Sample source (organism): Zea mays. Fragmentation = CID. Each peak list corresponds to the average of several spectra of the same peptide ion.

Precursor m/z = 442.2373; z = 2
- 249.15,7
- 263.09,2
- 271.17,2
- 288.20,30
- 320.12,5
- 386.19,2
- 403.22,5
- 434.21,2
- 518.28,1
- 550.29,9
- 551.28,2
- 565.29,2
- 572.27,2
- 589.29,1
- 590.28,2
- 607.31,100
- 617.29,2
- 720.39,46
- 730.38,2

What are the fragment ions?
288.20 (y2), 403.22 (y3), 550.29 (y4), 607.31 (y5), 720.39 (y6), 271.17 (y2-NH3), 386.19 (y3-NH3), 589.29 (y5-H2O), 590.28 (y5-NH3), 249.15 (a2), 263.09 (FD internal), 320.12 (GFD internal)

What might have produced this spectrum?
1. YLGFDIR - 99%

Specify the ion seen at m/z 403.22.
m/z 403.22 represents y3, namely the last 3 residues (DIR), charge 1+.